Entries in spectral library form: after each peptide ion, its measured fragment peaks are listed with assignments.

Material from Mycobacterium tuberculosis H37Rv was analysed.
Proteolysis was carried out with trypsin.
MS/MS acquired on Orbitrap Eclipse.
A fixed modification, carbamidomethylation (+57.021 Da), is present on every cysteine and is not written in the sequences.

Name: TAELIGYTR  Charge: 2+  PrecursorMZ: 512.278
"110.071","20" "119.049","15" "120.080","7" "126.091","4"
"127.086","3" "129.102","14" "136.075","9"(Imm-Y) "145.085","4"
"145.097","67"(a2+) "155.081","4"(b2-H2O+) "158.092","5"(y1-NH3+) "173.092","46"(b2+)
"175.119","21"(y1+) "181.651","5" "181.669","5" "185.165","10"
"197.128","6" "201.086","5"(AE internal) "205.072","4" "213.159","5"
"215.139","13"(EL-CO internal) "225.098","4" "243.134","8"(EL internal) "249.992","3"
"259.140","7"(y2-NH3+) "272.135","4" "276.164","5"(y2+) "284.122","4"(b3-H2O+)
"290.162","7" "302.135","45"(b3+) "308.171","10" "314.171","7"(AEL internal)
"342.156","17" "377.216","5" "387.224","5"(a4+) "397.207","5"(b4-H2O+)
"415.220","12"(b4+) "439.230","8"(y3+) "459.268","8" "477.219","4"
"479.226","4"(y4-NH3+) "490.264","4" "496.251","100"(y4+) "503.776","9"
"531.290","4" "592.308","5"(y5-NH3+) "609.336","73"(y5+) "614.329","4"
"623.831","4" "660.364","4" "687.382","5" "722.420","53"(y6+)
"744.353","4" "745.362","6" "764.349","4" "800.462","16"
"810.368","4" "811.364","4" "833.453","7"(y7-H2O+) "834.442","4"(y7-NH3+)
"851.463","67"(y7+) "887.498","9" "891.417","5" "922.502","10"(y8+)
Match confidence: very strong

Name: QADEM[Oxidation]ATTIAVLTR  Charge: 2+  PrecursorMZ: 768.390
"110.071","6" "120.081","16" "122.908","6" "127.039","14"
"127.087","10" "129.102","16" "136.076","12" "144.342","7"
"145.551","8" "147.113","13" "148.725","7" "155.082","12"
"160.696","8" "172.107","8"(a2+) "173.130","8" "175.119","38"(y1+)
"181.653","19" "181.670","17" "185.165","53"(VL-CO internal) "200.103","9"(b2+)
"213.160","32"(VL internal) "223.236","8" "226.072","11" "245.077","14"(DE internal)
"297.121","12"(b3-H2O+) "389.252","31"(y3+) "427.147","13"(b4-NH3+) "502.586","11"
"559.357","49"(y5+) "571.308","17" "574.186","31"(b5-NH3+) "649.809","11"
"658.827","13" "672.439","29"(y6+) "702.330","15" "719.371","16"
"727.390","52" "750.379","16" "759.388","100"(precursor-H2O++) "760.409","19"
"773.489","33"(y7+) "815.424","19" "855.446","18" "874.537","66"(y8+)
"930.450","35" "945.572","84"(y9+) "956.425","17" "1028.597","20"
"1088.567","15" "1092.609","21"(y10+) "1106.557","13" "1107.499","30"
"1108.479","12" "1169.547","17" "1194.522","21" "1272.696","17"
"1316.624","13" "1323.567","49"
Match confidence: very strong